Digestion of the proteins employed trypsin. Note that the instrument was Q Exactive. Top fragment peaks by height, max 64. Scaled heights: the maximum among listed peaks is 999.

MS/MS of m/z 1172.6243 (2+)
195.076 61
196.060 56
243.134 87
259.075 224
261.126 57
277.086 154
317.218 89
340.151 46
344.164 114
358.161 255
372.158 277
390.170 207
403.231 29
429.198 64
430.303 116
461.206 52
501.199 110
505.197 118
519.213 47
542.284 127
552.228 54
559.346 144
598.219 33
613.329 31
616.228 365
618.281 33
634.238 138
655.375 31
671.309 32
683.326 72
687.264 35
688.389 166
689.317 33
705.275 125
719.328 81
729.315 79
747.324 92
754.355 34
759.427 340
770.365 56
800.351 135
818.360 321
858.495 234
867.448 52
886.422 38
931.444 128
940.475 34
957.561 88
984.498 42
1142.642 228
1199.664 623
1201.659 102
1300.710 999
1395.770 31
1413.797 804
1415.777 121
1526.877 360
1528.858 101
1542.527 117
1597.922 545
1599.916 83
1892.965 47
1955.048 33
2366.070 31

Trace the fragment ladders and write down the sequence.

With m/z 1172.6243 and charge 2+, the precursor has a neutral mass of 2343.234 Da.

For the y series, read from the C-terminus and start from water plus a proton (19.018):
y 317.218: +298.200 = a stretch that the mass alone does not identify
y 430.303: +113.085 = L/I
y 559.346: +129.043 = E
y 688.389: +129.043 = E
y 759.427: +71.038 = A
y 858.495: +99.068 = V
y 957.561: +99.066 = V
y 1142.642: +185.081 = a mass that would fit A + N, or G + Q
y 1199.664: +57.022 = G
y 1300.710: +101.046 = T
y 1413.797: +113.087 = L/I
y 1526.877: +113.080 = L/I
y 1597.922: +71.045 = A
The whole peptide (MH+) lies 746.32 above the last y ion, matching a stretch that the mass alone does not identify

The b-ion series, read from the N-terminus, with a start of 1.007 (one proton):
b2 277.086: +276.079 = a mass that would fit E + M(+15.99)
b3 390.170: +113.084 = L/I
b4 519.213: +129.043 = E
b5 634.238: +115.025 = D
b6 747.324: +113.086 = L/I
b7 818.360: +71.036 = A
b8 931.444: +113.084 = L/I

Reading, N- to C-terminus: <276.079>LEDLALLTG<185.081>VVAEEL<298.200> (unresolved stretches are given as masses). I and L are not distinguished.

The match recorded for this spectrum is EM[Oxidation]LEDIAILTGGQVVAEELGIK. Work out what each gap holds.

EM[Oxidation] accounts for the 276.079 gap (calc. 276.078).
GQ accounts for the 185.081 gap (calc. 185.080).
GIK accounts for the 298.200 gap (calc. 298.200).
Total: 2343.224 Da calculated, 2343.234 Da from the precursor.

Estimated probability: 99%
Matched peaks: int LE at 243.134, b2-H2O at 259.075, int M[Oxidation]L at 261.126, b2 at 277.086, y3 at 317.218, int LED-H2O at 340.151, int LED at 358.161, b3-H2O at 372.158, b3 at 390.170, int EDIA at 429.198, y4 at 430.303, b4-H2O at 501.199, int M[Oxidation]LED at 505.197, b4 at 519.213, y5 at 559.346, b5-H2O at 616.228, b5 at 634.238, b6-CH4SO at 683.326, y6 at 688.389, a6 at 719.328, b6-H2O at 729.315, b6 at 747.324, y7 at 759.427, b7-H2O at 800.351, b7 at 818.360, y8 at 858.495, b8-CH4SO at 867.448, b8 at 931.444, y9 at 957.561, y11 at 1142.642, y12 at 1199.664, y13 at 1300.710, y14 at 1413.797, y15 at 1526.877, y16 at 1597.922